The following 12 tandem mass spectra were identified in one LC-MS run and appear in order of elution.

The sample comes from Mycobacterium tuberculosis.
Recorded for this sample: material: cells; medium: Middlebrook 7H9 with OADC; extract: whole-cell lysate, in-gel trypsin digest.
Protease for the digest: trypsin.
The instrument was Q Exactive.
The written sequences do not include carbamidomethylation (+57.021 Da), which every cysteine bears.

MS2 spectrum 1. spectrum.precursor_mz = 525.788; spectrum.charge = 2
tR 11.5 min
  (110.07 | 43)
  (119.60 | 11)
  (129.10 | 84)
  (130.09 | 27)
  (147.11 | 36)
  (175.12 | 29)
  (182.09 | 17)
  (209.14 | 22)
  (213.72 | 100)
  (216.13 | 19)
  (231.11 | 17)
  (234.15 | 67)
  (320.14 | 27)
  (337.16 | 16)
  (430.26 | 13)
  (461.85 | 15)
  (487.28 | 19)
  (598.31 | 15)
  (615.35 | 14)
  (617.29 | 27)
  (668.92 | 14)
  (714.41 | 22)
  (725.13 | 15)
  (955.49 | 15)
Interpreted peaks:
147.11: y1
234.15: y2
430.26: y4
487.28: y5
615.35: y6
714.41: y7
337.16: b3
129.10: y1-H2O
130.09: y1-NH3
216.13: y2-H2O
598.31: y6-NH3
182.09: b2-H2O
320.14: b3-NH3
110.07: imm(H)
First choice: QAHVQGPVSK
Match confidence: 0.99
Matched intensity: 61%; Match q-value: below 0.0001

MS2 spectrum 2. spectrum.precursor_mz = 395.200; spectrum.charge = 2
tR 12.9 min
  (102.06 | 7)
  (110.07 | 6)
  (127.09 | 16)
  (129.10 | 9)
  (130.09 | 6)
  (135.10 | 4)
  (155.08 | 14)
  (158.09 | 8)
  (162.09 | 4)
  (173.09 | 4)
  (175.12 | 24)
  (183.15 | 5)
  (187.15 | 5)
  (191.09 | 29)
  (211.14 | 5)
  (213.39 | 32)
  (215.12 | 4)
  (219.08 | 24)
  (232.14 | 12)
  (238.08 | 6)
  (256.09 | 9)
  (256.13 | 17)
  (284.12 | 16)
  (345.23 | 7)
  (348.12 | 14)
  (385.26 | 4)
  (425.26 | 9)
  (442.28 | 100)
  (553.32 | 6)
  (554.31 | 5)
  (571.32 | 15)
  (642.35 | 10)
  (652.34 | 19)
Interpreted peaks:
175.12: y1
232.14: y2
345.23: y3
442.28: y4
571.32: y5
642.35: y6
219.08: b2
348.12: b3
158.09: y1-NH3
215.12: y2-NH3
425.26: y4-NH3
553.32: y5-H2O
155.08: b2-CH4SO
284.12: b3-CH4SO
191.09: a2
183.15: int(PI-CO)
211.14: int(PI)
102.06: imm(E)
First choice: M(ox)AEPIGR
Match confidence: 0.99
Matched intensity: 68%; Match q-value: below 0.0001

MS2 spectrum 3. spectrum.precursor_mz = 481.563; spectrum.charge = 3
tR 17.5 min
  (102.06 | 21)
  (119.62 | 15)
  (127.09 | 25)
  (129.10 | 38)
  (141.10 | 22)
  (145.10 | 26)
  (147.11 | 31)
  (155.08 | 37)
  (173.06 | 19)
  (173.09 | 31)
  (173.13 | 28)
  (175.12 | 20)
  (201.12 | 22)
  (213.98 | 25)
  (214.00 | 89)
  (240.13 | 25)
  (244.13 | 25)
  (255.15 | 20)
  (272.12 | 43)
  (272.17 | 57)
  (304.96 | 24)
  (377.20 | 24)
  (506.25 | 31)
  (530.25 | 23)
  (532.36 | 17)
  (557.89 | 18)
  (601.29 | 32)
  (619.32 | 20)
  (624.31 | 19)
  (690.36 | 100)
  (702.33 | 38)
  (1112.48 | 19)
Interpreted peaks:
175.12: y1
272.17: y2
530.25: y4
601.29: y5
702.33: y6
255.15: y2-NH3
102.06: a1
173.09: a2
240.13: int(APA)
244.13: int(ATA)
272.12: int(AAE)
First choice: EAPAAETATAEEPR
Match confidence: 0.90
Matched intensity: 34%; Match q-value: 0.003

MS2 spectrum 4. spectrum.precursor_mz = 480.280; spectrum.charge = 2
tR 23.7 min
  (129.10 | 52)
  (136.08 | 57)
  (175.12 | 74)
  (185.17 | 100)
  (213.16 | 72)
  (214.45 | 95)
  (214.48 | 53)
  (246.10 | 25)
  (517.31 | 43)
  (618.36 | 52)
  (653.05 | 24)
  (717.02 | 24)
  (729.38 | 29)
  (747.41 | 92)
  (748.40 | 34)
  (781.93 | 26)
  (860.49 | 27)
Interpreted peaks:
175.12: y1
517.31: y5
618.36: y6
747.41: y7
860.49: y8
213.16: b2
729.38: y7-H2O
185.17: a2
First choice: VLETAASLR
Match confidence: 0.99
Matched intensity: 56%; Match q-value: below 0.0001

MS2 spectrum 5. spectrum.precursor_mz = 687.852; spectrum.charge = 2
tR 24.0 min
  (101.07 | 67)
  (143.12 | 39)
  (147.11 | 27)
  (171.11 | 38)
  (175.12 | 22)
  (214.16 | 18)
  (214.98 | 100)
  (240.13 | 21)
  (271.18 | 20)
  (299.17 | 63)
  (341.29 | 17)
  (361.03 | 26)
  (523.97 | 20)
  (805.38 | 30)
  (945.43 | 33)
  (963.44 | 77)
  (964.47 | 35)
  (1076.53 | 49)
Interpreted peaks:
175.12: y1
805.38: y8
963.44: y10
1076.53: y11
171.11: b2
299.17: b3
945.43: y10-H2O
143.12: a2
101.07: imm(Q)
First choice: GLQLGTGASQASER
Match confidence: 0.90
Matched intensity: 60%; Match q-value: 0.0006

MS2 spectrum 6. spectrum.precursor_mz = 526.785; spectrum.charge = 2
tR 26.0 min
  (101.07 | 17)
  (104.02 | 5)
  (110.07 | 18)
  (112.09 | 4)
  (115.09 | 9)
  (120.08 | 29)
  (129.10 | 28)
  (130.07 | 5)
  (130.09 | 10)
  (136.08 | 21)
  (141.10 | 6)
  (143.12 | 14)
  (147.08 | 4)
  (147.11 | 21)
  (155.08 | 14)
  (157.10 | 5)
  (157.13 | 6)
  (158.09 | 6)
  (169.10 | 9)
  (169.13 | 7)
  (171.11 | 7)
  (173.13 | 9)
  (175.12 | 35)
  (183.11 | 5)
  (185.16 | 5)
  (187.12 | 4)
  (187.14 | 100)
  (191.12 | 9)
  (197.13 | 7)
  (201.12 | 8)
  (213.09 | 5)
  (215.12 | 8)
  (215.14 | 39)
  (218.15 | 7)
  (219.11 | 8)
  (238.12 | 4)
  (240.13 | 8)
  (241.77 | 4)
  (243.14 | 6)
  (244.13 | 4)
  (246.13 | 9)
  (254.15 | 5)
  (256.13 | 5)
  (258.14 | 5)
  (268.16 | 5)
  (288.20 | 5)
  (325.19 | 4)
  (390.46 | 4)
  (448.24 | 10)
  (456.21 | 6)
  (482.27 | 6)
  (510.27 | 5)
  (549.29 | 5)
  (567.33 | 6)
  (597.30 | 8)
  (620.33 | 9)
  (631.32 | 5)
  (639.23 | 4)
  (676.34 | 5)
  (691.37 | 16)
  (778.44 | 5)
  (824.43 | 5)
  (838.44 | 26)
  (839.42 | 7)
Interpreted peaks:
147.11: y1
218.15: y2
448.24: y4
549.29: y5
620.33: y6
691.37: y7
838.44: y8
215.14: b2
129.10: y1-H2O
130.09: y1-NH3
201.12: y2-NH3
197.13: b2-H2O
187.14: a2
219.11: int(FA)
120.08: imm(F)
First choice: TLFAATTEAK
Match confidence: 0.99
Matched intensity: 46%; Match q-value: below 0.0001

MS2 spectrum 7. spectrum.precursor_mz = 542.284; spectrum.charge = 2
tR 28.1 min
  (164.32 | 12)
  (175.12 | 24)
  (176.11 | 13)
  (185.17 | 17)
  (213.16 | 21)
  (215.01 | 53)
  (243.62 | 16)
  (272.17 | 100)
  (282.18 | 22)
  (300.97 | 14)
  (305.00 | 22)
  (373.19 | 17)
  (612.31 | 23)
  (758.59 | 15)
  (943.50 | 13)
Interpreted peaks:
175.12: y1
272.17: y2
612.31: y6
213.16: b2
373.19: b3
185.17: a2
First choice: VLCVPAGDPR
Match confidence: 0.99
Matched intensity: 53%; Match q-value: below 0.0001

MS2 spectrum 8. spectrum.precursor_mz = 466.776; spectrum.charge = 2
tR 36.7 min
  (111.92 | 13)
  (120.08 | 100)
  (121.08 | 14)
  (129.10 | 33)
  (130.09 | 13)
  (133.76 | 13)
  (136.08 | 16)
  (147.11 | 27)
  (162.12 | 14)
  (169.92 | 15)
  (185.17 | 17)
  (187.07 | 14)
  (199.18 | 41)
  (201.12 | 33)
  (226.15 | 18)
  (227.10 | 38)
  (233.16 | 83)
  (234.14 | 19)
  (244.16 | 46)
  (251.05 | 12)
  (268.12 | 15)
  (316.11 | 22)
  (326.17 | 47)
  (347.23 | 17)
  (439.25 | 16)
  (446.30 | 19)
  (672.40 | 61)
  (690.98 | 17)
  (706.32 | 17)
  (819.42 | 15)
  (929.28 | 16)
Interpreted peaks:
147.11: y1
234.14: y2
347.23: y3
446.30: y4
672.40: y6
129.10: y1-H2O
130.09: y1-NH3
233.16: a2
201.12: int(LS)
227.10: int(PE)
326.17: int(PEV)
439.25: int(IPEV)
120.08: imm(F)
121.08: imm(F) isotope
First choice: FIPEVLSK
Match confidence: 0.99
Matched intensity: 62%; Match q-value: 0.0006

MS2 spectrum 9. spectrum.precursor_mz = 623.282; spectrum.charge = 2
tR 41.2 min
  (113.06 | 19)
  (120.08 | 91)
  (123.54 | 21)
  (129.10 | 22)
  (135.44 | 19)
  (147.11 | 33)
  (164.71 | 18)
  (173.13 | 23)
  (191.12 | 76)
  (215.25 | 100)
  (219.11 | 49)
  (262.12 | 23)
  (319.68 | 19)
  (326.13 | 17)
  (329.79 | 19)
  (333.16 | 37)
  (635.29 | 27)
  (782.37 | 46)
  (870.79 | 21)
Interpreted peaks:
147.11: y1
635.29: y7
782.37: y8
219.11: b2
333.16: b3
129.10: y1-H2O
191.12: a2
262.12: int(FN)
120.08: imm(F)
First choice: AFNMFGDSSAAK
Match confidence: 0.90
Matched intensity: 59%; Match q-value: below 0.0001

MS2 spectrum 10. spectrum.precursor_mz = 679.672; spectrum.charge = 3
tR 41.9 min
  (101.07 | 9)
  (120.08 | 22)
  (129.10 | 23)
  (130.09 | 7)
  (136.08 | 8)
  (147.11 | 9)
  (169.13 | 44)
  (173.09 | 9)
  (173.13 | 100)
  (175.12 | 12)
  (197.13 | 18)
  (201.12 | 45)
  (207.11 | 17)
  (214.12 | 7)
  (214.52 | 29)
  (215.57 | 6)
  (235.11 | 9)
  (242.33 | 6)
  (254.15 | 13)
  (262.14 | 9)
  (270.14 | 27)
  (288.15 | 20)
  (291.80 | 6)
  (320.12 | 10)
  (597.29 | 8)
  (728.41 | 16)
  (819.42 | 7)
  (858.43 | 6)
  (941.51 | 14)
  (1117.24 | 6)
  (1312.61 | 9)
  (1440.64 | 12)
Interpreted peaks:
147.11: y1
262.14: y2
597.29: y5
1440.64: y13
201.12: b2
288.15: b3
1312.61: b13
129.10: y1-H2O
130.09: y1-NH3
270.14: b3-H2O
173.13: a2
169.13: int(PV-CO)
197.13: int(PV)
136.08: imm(Y)
First choice: TVSLPVGADEDDIKATYDK
Match confidence: 0.90
Matched intensity: 63%; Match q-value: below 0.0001

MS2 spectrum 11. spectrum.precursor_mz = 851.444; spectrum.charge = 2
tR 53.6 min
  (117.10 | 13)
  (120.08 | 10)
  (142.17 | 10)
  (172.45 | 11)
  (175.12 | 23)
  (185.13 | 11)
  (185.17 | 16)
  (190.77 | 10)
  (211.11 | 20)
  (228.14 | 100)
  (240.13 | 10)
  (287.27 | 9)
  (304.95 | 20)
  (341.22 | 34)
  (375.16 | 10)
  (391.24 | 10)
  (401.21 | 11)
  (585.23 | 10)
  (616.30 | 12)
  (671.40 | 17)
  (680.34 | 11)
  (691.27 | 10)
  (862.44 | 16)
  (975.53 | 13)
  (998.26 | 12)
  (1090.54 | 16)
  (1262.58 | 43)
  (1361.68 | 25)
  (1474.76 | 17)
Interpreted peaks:
175.12: y1
401.21: y3
616.30: y5
862.44: y7
975.53: y8
1090.54: y9
1262.58: y11
1361.68: y12
1474.76: y13
228.14: b2
341.22: b3
211.11: b2-NH3
120.08: imm(F)
First choice: VQIVGDDIFVTNPER
Match confidence: 0.99
Matched intensity: 64%; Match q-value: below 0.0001

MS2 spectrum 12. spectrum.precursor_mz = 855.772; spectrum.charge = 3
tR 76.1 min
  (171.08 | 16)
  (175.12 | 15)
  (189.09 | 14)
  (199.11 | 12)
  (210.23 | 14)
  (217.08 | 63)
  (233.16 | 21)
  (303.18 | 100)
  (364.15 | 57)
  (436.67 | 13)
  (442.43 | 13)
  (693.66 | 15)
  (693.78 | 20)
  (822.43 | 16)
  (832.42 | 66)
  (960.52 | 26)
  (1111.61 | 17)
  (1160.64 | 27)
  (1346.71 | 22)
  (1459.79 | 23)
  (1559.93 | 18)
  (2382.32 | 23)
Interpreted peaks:
175.12: y1
303.18: y2
832.42: y7
960.52: y8
1160.64: y10
1346.71: y12
1459.79: y13
217.08: b2
364.15: b3
189.09: a2
First choice: TDFLNDMGLVIADSIKPFAVDQR
Match confidence: 0.90
Matched intensity: 68%; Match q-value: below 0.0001